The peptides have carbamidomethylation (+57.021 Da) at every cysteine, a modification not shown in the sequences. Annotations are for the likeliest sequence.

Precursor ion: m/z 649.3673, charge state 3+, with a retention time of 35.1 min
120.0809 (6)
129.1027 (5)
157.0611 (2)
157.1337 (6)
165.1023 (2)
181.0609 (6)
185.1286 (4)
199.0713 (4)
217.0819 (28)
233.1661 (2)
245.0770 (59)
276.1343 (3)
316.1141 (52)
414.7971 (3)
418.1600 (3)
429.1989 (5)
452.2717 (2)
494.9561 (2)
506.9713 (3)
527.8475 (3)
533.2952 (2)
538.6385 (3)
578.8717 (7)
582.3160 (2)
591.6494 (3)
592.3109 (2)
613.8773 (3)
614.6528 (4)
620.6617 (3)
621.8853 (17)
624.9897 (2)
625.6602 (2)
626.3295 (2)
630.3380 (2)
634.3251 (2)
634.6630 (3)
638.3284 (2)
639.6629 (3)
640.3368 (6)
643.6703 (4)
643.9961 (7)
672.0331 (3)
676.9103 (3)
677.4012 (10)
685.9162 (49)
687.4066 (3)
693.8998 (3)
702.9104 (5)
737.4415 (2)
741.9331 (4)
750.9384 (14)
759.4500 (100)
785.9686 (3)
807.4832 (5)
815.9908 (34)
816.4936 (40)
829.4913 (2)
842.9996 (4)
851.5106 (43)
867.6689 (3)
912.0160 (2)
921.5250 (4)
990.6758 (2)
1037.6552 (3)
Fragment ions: 414.7971 -> y6++; 527.8475 -> y8++; 621.8853 -> y10++; 685.9162 -> y11++; 759.4500 -> y12++; 815.9908 -> y13++; 851.5106 -> y14++; 245.0770 -> b2; 316.1141 -> b3; 429.1989 -> b4; 1037.6552 -> y8-NH3; 676.9103 -> y11-H2O++; 677.4012 -> y11-NH3++; 750.9384 -> y12-NH3++; 807.4832 -> y13-NH3++; 842.9996 -> y14-NH3++; 217.0819 -> a2; 157.1337 -> int. AL-CO; 185.1286 -> int. AL; 276.1343 -> int. FQ; 120.0809 -> Imm-F; 816.4936 -> y13++ M+1
Match: DEALFQSTPEKRRKKI
Certainty: 90%
Modifications: none
Molecular formula: C85H144N26O26
Mass error: +2.9 ppm
Cleavages seen: 7 of 15
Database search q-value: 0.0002
Protein match: SWI/SNF-related matrix-associated actin-dependent regulator of chromatin subfamily B member 1-A isoform X1 (LOC113503098, A0A7E5WKR5)

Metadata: The sample originates from Trichoplusia ni. Sample details: strain: High Five cells; material: purified recombinant human UBR4/KCMF1/CALM1 complex with copurified insect proteins; extract: HisTrap affinity and size-exclusion purification. The proteins had been digested by Asp-N. Fragmentation was carried out by HCD, with Orbitrap Exploris 480 as the instrument.